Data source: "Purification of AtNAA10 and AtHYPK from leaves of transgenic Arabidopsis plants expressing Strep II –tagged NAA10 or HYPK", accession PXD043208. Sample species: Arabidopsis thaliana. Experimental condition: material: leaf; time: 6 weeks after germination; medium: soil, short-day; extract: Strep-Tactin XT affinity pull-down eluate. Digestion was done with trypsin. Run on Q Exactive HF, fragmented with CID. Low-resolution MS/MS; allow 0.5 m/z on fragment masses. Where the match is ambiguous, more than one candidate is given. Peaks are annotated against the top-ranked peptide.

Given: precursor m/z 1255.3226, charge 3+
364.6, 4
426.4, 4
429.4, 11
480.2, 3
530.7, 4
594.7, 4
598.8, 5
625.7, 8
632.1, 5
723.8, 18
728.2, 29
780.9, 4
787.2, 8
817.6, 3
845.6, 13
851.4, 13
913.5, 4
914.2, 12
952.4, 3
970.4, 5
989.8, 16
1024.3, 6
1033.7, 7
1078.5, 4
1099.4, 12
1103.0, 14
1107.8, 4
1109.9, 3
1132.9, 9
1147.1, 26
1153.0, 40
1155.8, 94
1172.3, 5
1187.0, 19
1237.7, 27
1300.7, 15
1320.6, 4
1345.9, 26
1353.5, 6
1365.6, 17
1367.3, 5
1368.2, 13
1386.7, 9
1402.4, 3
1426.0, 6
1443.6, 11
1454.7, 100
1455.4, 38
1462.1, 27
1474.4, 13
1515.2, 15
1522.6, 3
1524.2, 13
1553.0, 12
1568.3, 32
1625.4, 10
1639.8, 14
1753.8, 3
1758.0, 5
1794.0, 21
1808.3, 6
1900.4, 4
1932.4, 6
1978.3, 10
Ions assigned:
728.2  y13(2+)
817.6  b8
989.8  y18(2+)
1099.4  b21(2+)
1147.1  b22-H2O(2+)
1155.8  b22(2+)
1187.0  y22-H2O(2+)
1300.7  y24(2+)
1426.0  y26(2+)
1454.7  y13
1462.1  b14
1474.4  y27(2+)
1515.2  y28-H2O(2+)
1524.2  y28(2+)
1568.3  y14
1900.4  b18
1978.3  y18
ID: KM[Oxidation]QIGSGVPYSPLSPLDIPTVIPPSDTPQSEVLER
Assignment confidence: 0.90
Modifications: oxidation on M2
Calculated monoisotopic mass: 3762.9390 Da
Error: +1.9 ppm
Bond coverage: 9 of 34
Source protein: SUPPRESSOR-OF-WHITE-APRICOT/SURP RNA-binding domain containing protein 1 (SWAP1, O49570)
Protein's organism: Arabidopsis thaliana
Observed mass: 3762.946 Da
Order not shown by the fragments: K1-G7, Y10-S11, P12-S14, P15-D17, P19-V21, P23-R35